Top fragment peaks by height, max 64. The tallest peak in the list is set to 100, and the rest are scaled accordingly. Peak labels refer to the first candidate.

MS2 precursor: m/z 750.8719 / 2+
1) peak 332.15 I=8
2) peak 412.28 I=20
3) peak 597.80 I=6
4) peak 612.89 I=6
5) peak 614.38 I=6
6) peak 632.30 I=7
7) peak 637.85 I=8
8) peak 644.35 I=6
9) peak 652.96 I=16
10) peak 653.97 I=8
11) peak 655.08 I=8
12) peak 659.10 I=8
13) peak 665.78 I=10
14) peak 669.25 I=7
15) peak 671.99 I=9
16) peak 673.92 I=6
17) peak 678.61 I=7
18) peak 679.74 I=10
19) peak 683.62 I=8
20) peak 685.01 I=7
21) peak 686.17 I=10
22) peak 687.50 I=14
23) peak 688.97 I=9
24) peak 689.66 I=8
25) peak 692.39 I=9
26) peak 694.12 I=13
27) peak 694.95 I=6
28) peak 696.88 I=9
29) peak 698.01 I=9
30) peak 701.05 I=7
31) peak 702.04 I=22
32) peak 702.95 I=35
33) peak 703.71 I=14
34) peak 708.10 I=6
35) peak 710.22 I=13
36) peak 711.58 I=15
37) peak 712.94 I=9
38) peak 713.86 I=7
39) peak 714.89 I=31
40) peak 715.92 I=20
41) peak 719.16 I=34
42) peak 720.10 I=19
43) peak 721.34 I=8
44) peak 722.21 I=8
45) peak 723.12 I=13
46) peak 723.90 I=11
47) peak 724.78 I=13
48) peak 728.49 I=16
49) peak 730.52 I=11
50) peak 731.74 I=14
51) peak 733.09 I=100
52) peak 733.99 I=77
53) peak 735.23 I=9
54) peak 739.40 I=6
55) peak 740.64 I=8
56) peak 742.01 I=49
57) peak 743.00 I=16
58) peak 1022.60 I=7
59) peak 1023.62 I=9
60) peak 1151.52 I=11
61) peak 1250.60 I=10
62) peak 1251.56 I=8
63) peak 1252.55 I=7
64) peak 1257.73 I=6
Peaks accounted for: 332.15 (b3-H2O) | 742.01 (precursor-H2O++) | 1022.60 (y9) | 1151.52 (y10) | 1250.60 (y11) | 1251.56 (y11 iso1)
First choice: HLVESTNEM[Dioxidation]APLK
Confidence in the match: 40%
Precursor neutral mass: 1499.729 Da

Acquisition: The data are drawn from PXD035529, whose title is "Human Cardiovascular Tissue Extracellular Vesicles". Proteins were cut into peptides with trypsin. How were the spectra acquired? On Orbitrap Fusion Lumos, using CID. Expect fragment mass errors of up to 0.5 m/z.